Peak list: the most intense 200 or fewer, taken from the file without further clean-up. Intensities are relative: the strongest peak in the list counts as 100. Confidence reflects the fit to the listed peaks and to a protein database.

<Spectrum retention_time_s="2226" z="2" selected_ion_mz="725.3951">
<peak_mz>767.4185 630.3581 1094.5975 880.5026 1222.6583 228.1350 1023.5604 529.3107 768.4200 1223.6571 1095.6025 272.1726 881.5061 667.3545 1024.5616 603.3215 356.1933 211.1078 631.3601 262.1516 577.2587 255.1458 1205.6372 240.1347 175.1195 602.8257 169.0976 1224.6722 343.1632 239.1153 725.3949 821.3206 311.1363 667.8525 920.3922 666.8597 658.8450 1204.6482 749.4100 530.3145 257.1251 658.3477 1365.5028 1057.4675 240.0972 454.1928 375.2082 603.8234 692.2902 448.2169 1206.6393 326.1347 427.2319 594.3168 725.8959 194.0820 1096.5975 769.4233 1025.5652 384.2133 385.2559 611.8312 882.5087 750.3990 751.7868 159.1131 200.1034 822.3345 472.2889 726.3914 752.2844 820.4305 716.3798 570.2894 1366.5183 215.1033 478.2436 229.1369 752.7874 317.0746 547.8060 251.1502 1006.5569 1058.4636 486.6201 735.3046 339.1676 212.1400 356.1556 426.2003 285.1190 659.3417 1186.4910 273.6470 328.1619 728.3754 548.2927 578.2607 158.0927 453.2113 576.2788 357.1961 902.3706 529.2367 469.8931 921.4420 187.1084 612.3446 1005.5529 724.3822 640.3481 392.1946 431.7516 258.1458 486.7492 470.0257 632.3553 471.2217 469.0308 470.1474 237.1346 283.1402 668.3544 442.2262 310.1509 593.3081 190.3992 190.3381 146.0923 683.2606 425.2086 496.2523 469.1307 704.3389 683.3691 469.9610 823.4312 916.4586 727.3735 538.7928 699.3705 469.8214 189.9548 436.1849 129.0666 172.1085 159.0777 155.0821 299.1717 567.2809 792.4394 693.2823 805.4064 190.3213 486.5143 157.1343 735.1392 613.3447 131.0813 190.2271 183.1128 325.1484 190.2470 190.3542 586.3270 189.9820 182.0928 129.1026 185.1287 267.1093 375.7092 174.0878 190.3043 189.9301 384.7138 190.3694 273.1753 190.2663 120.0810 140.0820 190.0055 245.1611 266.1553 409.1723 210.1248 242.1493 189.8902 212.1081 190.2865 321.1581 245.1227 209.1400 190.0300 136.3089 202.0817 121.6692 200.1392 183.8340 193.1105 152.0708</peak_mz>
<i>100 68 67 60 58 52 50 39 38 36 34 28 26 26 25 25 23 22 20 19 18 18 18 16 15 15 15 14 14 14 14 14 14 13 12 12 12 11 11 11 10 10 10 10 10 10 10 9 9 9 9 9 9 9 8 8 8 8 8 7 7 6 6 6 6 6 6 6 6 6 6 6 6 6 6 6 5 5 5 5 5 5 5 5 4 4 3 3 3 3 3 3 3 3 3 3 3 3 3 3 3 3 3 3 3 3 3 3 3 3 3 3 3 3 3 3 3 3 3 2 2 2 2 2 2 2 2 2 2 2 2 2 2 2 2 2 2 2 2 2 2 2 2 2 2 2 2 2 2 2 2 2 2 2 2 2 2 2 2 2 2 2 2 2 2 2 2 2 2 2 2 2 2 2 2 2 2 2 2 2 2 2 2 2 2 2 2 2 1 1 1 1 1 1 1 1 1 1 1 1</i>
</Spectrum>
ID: VQQAE(me)LHTGSLPR
Confidence: 0.90
Calculated mass: 1448.7736 Da
Intensity explained: 71%
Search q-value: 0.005
Protein match: Acetyl-CoA carboxylase 1 (ACACA, Q13085)
Position in protein: 826-838
Organism: Homo sapiens
Neutral mass: 1448.776 Da
Labelled peaks:
y7	767.4185
y6	630.3581
y10	1094.5975
y8	880.5026
y11	1222.6583
b2	228.1350
y9	1023.5604
y5	529.3107
y7 M+1	768.4200
y11 M+1	1223.6571
y10 M+1	1095.6025
y2	272.1726
y8 M+1	881.5061
y12-NH3++	667.3545
y9 M+1	1024.5616
y11-NH3++	603.3215
b3	356.1933
b2-NH3	211.1078
y6 M+1	631.3601
y2-NH3	255.1458
y11-NH3	1205.6372
int. GSL-H2O	240.1347
y1	175.1195
y11-H2O++	602.8257
int. QAE(me)	343.1632
int. HT	239.1153
precursor++	725.3949
y12-NH3++ M+1	667.8525
y12-H2O++	666.8597
y11-H2O	1204.6482
y7-H2O	749.4100
y5 M+1	530.3145
int. QQ	257.1251
y7-H2O++	375.2082
y11-NH3++ M+1	603.8234
y11-NH3 M+1	1206.6393
b4	427.2319
precursor++ M+1	725.8959
y10 M+2	1096.5975
y7 M+2	769.4233
y9 M+2	1025.5652
y7++	384.2133
y3	385.2559
y11++	611.8312
y8 M+2	882.5087
int. QA	200.1034
y4	472.2889
precursor++ M+2	726.3914
b7	820.4305
b5	570.2894
int. AE(me)	215.1033
b2 M+1	229.1369
y10++	547.8060
int. LH	251.1502
b3-NH3	339.1676
int. QQA	328.1619
y1-NH3	158.0927
b3 M+1	357.1961
int. AE(me)-CO	187.1084
y6-H2O	612.3446
y9-H2O	1005.5529
y8-H2O++	431.7516
int. GSL	258.1458
int. QQAE(me)	471.2217
y12-NH3++ M+2	668.3544
b6	683.3691
y10-H2O++	538.7928
int. QA-CO	172.1085
int. TG	159.0777
a7	792.4394
y6-H2O M+1	613.3447
int. TG-CO	131.0813
y7-H2O++ M+1	375.7092
y7++ M+1	384.7138
y2 M+1	273.1753
b2-H2O	210.1248
a2	200.1392

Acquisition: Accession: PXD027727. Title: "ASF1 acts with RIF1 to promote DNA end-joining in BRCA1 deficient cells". The sample was taken from Homo sapiens. Recorded for this sample: strain: HEK293T; material: cells; genotype: SFB tag knock-in at endogenous RIF1 N-terminus; treatment: bait: SFB-RIF1; extract: soluble fraction, tandem affinity purification. Digestion was done with trypsin. The peptide ions were fragmented by HCD; the mass spectrometer was Q Exactive HF.